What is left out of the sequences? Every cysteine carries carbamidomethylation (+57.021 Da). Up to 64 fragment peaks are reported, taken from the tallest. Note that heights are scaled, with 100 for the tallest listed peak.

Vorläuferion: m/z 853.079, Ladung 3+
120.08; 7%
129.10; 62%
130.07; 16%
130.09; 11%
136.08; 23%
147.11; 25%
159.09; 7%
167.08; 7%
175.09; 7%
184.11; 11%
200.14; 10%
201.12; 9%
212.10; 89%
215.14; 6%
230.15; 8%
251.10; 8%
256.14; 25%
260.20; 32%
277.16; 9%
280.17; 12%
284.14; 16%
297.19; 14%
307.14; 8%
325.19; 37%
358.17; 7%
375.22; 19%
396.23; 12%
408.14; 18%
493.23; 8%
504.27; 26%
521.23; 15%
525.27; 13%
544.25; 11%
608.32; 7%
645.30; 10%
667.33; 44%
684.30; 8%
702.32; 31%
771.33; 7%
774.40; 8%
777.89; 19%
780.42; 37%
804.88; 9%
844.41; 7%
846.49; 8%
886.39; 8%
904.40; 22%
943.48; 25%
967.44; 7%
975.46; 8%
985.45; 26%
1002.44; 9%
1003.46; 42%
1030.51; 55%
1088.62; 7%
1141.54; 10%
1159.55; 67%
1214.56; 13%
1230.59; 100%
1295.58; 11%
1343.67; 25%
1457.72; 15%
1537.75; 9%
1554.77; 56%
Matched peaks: 129.10 = y1-H2O | 130.09 = y1-NH3 | 136.08 = immonium Y | 147.11 = y1 | 159.09 = immonium W | 184.11 = PN-CO internal | 212.10 = PN internal | 251.10 = SY internal | 260.20 = y2 | 277.16 = YL internal | 325.19 = PNI internal | 358.17 = b3 | 375.22 = y3 | 396.23 = PNIA internal | 408.14 = YED internal | 493.23 = b8-H2O^2+ | 504.27 = y4 | 521.23 = LYED internal | 525.27 = PNIAE internal | 544.25 = b4 | 645.30 = b5 | 667.33 = y5 | 702.32 = b6 | 777.89 = y13^2+ | 780.42 = y6 | 886.39 = b7-H2O | 904.40 = b7 | 943.48 = y7 | 975.46 = a8 | 985.45 = b8-H2O | 1003.46 = b8 | 1030.51 = y8 | 1141.54 = y9-H2O | 1159.55 = y9 | 1214.56 = b10 | 1230.59 = y10 | 1343.67 = y11 | 1457.72 = y12 | 1537.75 = y13-NH3 | 1554.77 = y13
Top candidate: NDKWTGW[+15.9949]VPNIAESYLYEDIK, 99%
Modified residues: oxidation on W7
Molecular formula: C118H169N27O37
Intensity explained: 82%
Bond coverage: 18 of 20
Observed mass: 2556.215 Da
Residues the ladder does not order: N1-K3

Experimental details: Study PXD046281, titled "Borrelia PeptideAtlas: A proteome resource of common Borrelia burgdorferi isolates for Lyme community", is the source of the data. Organism: Borreliella burgdorferi. Proteome resource for common Borrelia burgdorferi isolates, built from total proteome, secretome and membrane proteome datasets of laboratory and infective isolates grown under different conditions. These runs cover B31 in stationary phase, surface-biotinylated membrane proteome of B31-5A4, and a high pH fractionated total proteome of B31-5A4. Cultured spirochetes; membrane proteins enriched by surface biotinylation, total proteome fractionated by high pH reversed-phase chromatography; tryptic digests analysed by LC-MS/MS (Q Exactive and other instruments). Conditions of this sample: run type: fraction series; strain: B31-5A4; extract: total proteome, high pH reversed-phase fractionation; fraction: fraction 4.